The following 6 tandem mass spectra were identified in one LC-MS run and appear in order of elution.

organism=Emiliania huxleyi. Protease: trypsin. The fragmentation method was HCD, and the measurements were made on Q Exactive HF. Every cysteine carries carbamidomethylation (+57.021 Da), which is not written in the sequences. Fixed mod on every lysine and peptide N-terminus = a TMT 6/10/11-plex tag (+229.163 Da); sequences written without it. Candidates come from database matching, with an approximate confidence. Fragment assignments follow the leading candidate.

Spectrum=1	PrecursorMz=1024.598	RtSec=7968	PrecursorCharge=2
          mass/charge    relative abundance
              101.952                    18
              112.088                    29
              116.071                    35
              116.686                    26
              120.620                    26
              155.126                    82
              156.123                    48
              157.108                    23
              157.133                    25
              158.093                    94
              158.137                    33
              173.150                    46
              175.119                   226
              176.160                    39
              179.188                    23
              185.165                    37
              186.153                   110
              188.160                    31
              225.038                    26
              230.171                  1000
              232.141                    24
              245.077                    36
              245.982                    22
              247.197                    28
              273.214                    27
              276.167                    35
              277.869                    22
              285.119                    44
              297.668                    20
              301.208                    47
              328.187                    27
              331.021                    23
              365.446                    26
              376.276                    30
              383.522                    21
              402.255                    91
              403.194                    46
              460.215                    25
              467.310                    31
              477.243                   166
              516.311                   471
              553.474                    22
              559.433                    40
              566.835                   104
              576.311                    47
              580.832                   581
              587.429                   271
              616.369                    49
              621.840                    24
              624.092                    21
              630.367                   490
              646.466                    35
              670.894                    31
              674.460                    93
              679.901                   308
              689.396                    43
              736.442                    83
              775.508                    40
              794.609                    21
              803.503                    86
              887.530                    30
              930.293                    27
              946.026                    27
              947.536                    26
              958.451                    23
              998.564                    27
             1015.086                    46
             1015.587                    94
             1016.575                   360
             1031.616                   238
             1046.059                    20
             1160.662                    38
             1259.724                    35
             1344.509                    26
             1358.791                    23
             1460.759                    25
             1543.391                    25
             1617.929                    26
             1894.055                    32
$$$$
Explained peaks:
- 175.12: y1
- 276.17: y2
- 477.24: y5
- 576.31: y6
- 689.40: y7
- 887.53: y9
- 1016.58: y10
- 1460.76: y14
- 587.43: b1
- 674.46: b2
- 803.50: b3
- 1031.62: b5
- 1160.66: b6
- 1259.72: b7
- 630.37: b7^2
- 1358.79: b8
- 679.90: b8^2
- 736.44: b9^2
- 157.11: y1-H2O
- 158.09: y1-NH3
- 403.19: y4-NH3
- 460.22: y5-NH3
- 998.56: y10-H2O
- 670.89: b8-H2O^2
- 559.43: a1
- 646.47: a2
- 775.51: a3
- 1015.09: p-H2O^2
- 1015.59: p-NH3^2
- 245.08: int DE
- 328.19: int EVV
- 112.09: imm(R-NH3)
- 230.17: cleaved tag
Leading candidate: KSEIDEVVLVGGSTR with an M+1 precursor
Reliability: 99%
Close rivals: none in contention
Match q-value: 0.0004

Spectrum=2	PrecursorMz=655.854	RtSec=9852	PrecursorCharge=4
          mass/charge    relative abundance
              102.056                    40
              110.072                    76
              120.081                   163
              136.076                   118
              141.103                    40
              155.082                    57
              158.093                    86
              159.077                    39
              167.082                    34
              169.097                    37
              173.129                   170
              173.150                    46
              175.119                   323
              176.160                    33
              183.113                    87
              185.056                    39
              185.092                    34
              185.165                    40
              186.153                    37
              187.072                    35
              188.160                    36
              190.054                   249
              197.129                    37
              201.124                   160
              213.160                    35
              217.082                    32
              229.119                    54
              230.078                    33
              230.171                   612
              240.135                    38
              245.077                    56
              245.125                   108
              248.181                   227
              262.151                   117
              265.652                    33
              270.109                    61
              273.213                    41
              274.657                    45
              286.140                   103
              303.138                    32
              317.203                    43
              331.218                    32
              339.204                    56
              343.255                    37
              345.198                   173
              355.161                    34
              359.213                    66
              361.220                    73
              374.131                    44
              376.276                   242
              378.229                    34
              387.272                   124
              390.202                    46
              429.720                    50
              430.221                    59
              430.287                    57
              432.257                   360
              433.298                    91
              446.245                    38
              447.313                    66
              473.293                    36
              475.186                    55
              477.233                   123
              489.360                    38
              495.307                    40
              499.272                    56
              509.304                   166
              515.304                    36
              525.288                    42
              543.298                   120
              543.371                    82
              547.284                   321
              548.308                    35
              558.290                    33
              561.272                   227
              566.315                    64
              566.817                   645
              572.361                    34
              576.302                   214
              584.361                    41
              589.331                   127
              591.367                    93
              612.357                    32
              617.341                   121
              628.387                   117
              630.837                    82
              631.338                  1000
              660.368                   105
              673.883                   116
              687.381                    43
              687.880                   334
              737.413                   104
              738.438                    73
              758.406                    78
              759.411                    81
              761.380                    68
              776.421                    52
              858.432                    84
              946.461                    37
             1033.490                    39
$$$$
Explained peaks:
- 175.12: y1
- 262.15: y2
- 361.22: y3
- 432.26: y4
- 547.28: y5
- 660.37: y6
- 946.46: y9
- 1033.49: y10
- 317.20: b1
- 446.25: b2
- 561.27: b3
- 509.30: b5^2
- 566.82: b6^2
- 631.34: b7^2
- 687.88: b8^2
- 737.41: b9^2
- 158.09: y1-NH3
- 245.13: y2-NH3
- 286.14: int DAV
- 374.13: int SGND
- 572.36: int DVK
- 102.06: imm(E)
- 230.17: cleaved tag
Leading candidate: SEDVKDEIVLSGNDIDAVSR with an M+1 precursor
Reliability: 99%
Close rivals: none in contention
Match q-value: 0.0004

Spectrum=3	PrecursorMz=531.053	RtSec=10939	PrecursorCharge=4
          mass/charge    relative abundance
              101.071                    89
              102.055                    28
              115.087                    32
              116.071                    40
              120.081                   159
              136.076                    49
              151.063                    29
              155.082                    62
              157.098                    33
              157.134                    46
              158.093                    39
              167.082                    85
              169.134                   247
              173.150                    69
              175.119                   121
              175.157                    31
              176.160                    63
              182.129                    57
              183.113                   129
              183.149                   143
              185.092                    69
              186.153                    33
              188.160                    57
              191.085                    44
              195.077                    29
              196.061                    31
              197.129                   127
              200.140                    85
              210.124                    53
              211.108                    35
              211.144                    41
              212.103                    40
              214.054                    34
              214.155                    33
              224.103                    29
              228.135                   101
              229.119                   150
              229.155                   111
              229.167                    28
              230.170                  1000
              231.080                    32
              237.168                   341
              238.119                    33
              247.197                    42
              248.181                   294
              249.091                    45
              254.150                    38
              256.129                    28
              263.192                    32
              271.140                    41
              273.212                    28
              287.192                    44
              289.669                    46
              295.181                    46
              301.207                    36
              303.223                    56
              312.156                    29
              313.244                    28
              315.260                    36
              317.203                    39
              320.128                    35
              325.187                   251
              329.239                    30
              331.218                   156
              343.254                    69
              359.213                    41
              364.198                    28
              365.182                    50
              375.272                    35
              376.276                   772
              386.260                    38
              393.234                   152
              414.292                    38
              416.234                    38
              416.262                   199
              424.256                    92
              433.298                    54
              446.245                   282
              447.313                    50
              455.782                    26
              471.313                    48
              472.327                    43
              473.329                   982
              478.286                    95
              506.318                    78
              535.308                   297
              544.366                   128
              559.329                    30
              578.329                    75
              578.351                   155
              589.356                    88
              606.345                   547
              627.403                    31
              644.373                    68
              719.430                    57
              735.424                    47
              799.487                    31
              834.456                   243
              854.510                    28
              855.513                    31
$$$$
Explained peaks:
- 376.28: y1
- 473.33: y2
- 237.17: y2^2
- 544.37: y3
- 331.22: b1
- 478.29: b2
- 535.31: b3
- 606.35: b4
- 719.43: b5
- 834.46: b6
- 627.40: y4-CH4SO
- 799.49: y6-CH4SO
- 303.22: a1
- 578.35: a4
- 312.16: int DPV
- 320.13: int ATM[Oxidation]
- 325.19: int PVQ
- 424.26: int PVQV
- 101.07: imm(Q)
- 120.08: imm(F)
- 230.17: cleaved tag
Leading candidate: TFGALDPVQVATM[Oxidation]APK with an M+1 precursor
Reliability: 98%
Close rivals: none in contention
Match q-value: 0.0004

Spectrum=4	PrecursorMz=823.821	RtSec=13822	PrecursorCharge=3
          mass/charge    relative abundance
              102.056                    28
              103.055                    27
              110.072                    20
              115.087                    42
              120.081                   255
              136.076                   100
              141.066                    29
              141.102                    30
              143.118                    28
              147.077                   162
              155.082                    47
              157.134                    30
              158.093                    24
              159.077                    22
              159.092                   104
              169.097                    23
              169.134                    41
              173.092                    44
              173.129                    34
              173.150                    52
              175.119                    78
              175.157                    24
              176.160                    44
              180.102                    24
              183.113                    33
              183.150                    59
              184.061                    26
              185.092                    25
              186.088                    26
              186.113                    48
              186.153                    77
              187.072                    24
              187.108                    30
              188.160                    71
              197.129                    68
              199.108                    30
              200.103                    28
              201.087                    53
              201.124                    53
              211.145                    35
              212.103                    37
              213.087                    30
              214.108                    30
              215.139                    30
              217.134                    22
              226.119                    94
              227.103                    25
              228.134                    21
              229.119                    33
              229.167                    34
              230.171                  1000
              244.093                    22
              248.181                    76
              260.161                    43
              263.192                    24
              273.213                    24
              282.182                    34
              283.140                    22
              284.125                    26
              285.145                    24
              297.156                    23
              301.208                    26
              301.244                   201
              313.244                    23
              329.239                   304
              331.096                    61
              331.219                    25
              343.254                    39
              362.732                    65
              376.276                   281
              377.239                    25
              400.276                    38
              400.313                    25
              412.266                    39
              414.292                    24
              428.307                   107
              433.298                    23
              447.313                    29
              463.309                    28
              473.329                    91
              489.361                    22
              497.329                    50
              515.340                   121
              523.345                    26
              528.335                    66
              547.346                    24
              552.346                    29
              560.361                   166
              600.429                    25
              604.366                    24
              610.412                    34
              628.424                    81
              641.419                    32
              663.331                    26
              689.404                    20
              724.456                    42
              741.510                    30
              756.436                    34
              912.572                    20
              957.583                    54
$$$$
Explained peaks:
- 376.28: y1
- 463.31: y2
- 560.36: y3
- 689.40: y4
- 552.35: y6^2
- 756.44: y9^2
- 329.24: b1
- 428.31: b2
- 515.34: b3
- 628.42: b4
- 741.51: b5
- 957.58: b7
- 497.33: b3-H2O
- 610.41: b4-H2O
- 301.24: a1
- 400.31: a2
- 600.43: a4
- 102.06: imm(E)
- 120.08: imm(F)
- 230.17: cleaved tag
Leading candidate: VVSLLTDFFNGKEPSK with an M+1 precursor
Reliability: 99%
Close rivals: none in contention
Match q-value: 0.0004

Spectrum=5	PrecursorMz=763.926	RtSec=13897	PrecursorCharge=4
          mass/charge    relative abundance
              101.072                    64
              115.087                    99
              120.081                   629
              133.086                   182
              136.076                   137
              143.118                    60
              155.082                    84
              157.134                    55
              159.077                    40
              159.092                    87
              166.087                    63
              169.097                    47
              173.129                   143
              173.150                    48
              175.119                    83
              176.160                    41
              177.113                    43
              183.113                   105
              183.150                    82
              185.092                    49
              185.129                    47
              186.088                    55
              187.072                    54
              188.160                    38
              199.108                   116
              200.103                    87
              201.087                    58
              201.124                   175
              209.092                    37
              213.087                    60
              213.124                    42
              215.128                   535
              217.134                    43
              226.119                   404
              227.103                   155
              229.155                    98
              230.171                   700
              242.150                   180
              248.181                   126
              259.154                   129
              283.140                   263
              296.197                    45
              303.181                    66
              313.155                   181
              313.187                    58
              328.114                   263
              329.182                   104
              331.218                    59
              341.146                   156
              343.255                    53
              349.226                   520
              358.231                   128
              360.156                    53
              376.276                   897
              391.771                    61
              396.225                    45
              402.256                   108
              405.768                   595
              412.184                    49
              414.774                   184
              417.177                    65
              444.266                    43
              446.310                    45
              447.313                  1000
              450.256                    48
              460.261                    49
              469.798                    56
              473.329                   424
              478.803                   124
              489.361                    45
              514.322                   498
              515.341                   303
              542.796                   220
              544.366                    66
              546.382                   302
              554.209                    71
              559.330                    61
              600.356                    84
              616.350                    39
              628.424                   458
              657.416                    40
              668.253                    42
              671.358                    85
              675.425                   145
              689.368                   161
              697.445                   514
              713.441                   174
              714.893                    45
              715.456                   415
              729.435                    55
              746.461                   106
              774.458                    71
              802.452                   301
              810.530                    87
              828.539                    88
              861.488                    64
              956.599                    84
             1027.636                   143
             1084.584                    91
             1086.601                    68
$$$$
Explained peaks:
- 376.28: y1
- 447.31: y2
- 546.38: y3
- 675.43: y4
- 746.46: y5
- 861.49: y6
- 1086.60: y8
- 331.22: b1
- 402.26: b2
- 515.34: b3
- 628.42: b4
- 715.46: b5
- 828.54: b6
- 956.60: b7
- 1027.64: b8
- 657.42: y4-H2O
- 729.44: y5-NH3
- 697.45: b5-H2O
- 810.53: b6-H2O
- 313.19: int LQA
- 328.11: int PDD
- 329.18: int SLQ
- 341.15: int DPQ
- 412.18: int PQDA
- 554.21: int PEPDD
- 668.25: int PDDPQD
- 101.07: imm(Q)
- 230.17: cleaved tag
Leading candidate: TALISLQALLSAPEPDDPQDAEVAK with an M+2 precursor
Reliability: 99%
Close rivals: none in contention
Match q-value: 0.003

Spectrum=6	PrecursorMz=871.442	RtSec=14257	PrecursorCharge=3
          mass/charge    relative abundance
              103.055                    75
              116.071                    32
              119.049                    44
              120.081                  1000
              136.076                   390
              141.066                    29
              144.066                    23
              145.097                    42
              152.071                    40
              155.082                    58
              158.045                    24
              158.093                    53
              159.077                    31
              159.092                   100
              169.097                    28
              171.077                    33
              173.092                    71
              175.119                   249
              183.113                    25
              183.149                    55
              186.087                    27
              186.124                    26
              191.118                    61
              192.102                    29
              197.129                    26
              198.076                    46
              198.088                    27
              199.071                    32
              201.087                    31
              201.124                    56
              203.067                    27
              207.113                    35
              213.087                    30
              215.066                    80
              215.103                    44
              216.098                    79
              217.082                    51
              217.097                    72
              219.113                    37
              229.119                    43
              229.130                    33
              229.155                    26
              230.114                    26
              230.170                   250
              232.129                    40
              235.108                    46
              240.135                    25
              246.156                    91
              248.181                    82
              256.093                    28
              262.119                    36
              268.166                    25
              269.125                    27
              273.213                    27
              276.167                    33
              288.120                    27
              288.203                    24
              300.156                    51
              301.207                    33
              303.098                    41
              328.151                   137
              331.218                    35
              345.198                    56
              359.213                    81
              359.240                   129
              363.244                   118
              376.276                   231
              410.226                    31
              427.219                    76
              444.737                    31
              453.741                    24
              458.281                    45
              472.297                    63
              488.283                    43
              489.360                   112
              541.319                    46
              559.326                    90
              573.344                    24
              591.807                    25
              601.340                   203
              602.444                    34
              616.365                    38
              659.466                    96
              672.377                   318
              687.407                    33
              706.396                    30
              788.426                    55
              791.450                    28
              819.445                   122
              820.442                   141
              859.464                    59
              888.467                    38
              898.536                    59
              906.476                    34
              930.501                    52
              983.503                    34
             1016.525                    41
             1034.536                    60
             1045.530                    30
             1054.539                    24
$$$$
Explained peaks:
- 175.12: y1
- 246.16: y2
- 359.24: y3
- 488.28: y4
- 559.33: y5
- 788.43: y7
- 859.46: y8
- 930.50: y9
- 1045.53: y10
- 359.21: b1
- 472.30: b2
- 601.34: b3
- 672.38: b4
- 819.45: b5
- 906.48: b6
- 1034.54: b7
- 158.09: y1-NH3
- 229.13: y2-NH3
- 888.47: b6-H2O
- 1016.53: b7-H2O
- 331.22: a1
- 573.34: a3
- 791.45: a5
- 141.07: int AS-H2O
- 145.10: int AT-CO
- 155.08: int AT-H2O
- 159.08: int AS
- 173.09: int AT
- 191.12: int AF-CO
- 198.09: int SQ-H2O
- 201.09: int EA
- 201.12: int DL-CO
- 203.07: int SD
- 207.11: int FS-CO
- 216.10: int SQ
- 217.10: int FS-H2O
- 219.11: int AF
- 229.12: int DL
- 230.11: int TQ
- 235.11: int FS
- 300.16: int LDA
- 120.08: imm(F)
- 230.17: cleaved tag
Leading candidate: ELEAFSQFASDLDAATQAELAR
Reliability: 99%
Close rivals: none in contention
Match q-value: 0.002
Cleavage: one end was not made by the enzyme